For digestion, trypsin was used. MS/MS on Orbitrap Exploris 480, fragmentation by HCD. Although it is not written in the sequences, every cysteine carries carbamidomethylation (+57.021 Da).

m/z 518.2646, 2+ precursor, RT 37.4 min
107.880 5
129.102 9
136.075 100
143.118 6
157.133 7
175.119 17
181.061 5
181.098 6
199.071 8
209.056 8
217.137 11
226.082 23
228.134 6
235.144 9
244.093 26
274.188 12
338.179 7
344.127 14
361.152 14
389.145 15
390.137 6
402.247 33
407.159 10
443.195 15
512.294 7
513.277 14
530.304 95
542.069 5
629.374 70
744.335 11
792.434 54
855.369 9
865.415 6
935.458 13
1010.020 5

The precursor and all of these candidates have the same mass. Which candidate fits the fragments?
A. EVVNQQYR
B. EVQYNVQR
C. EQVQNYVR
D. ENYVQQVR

Candidate D. Matches among the b and y ions: 2 for A, 2 for B, 2 for C and 8 for D.

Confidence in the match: very strong, 99%
Interpreted peaks:
imm(Y): 136.075
y1: 175.119
b2-H2O: 226.082
int(VQ): 228.134
b2: 244.093
y2: 274.188
b3-H2O: 389.145
y3: 402.247
b3: 407.159
y4-H2O: 512.294
y4-NH3: 513.277
y4: 530.304
y5: 629.374
b6-H2O: 744.335
y6: 792.434